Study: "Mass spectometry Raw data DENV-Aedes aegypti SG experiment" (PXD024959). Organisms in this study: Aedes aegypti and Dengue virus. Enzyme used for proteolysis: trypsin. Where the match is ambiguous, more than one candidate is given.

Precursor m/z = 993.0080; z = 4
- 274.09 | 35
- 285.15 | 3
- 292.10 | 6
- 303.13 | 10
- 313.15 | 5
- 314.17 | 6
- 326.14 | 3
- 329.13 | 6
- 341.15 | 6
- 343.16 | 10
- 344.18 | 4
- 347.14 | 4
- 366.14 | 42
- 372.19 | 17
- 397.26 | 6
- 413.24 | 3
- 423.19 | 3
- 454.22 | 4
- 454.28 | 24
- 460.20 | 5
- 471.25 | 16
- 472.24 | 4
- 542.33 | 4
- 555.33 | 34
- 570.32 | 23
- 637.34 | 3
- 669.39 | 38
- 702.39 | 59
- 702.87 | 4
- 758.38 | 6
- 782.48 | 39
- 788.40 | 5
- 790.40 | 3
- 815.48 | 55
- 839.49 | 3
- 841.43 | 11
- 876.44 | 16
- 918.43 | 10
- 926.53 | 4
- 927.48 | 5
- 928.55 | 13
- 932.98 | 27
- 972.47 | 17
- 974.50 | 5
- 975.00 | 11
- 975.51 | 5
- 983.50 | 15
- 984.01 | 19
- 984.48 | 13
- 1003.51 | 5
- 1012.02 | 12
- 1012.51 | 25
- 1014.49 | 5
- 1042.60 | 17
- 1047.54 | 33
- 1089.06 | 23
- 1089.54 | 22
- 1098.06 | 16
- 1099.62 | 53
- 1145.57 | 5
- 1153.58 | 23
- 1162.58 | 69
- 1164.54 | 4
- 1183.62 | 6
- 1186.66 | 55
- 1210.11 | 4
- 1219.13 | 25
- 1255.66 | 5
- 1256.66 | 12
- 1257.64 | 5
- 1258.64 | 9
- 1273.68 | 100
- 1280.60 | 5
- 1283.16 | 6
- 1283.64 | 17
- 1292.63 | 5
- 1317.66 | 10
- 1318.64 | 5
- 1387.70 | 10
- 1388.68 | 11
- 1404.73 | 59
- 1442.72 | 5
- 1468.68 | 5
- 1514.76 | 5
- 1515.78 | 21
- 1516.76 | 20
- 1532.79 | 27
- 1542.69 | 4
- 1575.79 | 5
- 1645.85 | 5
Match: KQDVVVLGSQEGAMHTALTGATEIQMSSGNLLFTGHLK (very low) or KQDVVVLGSQEGAMHTALTGATEIQMSSGNILFTGHLK (very low) or KQDVVVIGSQEGAMHTALTGATEIQMSSGNLLFTGHLK (very low)
Leucine and isoleucine cannot be told apart here.
Precursor neutral mass: 3968.003 Da
Fragment ions under the best match: 397.26 (y3), 454.28 (y4), 555.33 (y5), 702.39 (y6), 815.48 (y7), 928.55 (y8), 1042.60 (y9), 1099.62 (y10), 1186.66 (y11), 1273.68 (y12), 637.34 (y12(2+)), 1404.73 (y13), 702.87 (y13(2+)), 1532.79 (y14), 1645.85 (y15), 372.19 (b3), 471.25 (b4), 570.32 (b5), 669.39 (b6), 782.48 (b7), 839.49 (b8), 926.53 (b9), 1183.62 (b11), 1442.72 (b14), 790.40 (b15(2+)), 876.44 (b17(2+)), 932.98 (b18(2+)), 983.50 (b19(2+)), 1012.02 (b20(2+)), 1047.54 (b21(2+)), 1098.06 (b22(2+)), 1162.58 (b23(2+)), 1219.13 (b24(2+)), 1283.16 (b25(2+)), 1014.49 (b30(3+)), 1255.66 (y12-H2O), 1256.66 (y12-NH3), 1387.70 (y13-NH3), 1514.76 (y14-H2O), 1515.78 (y14-NH3), 758.38 (y14-NH3(2+)), 454.22 (b4-NH3), 974.50 (b19-H2O(2+)), 975.00 (b19-NH3(2+)), 1003.51 (b20-NH3(2+)), 1089.06 (b22-H2O(2+)), 1089.54 (b22-NH3(2+)), 1153.58 (b23-H2O(2+)), 1210.11 (b24-H2O(2+)), 542.33 (a5), 285.15 (internal GNL), 314.17 (internal DVV), 329.13 (internal QMS-H2O), 343.16 (internal QDV), 347.14 (internal QMS), 413.24 (internal DVVV), 1012.51 (b20(2+) 13C)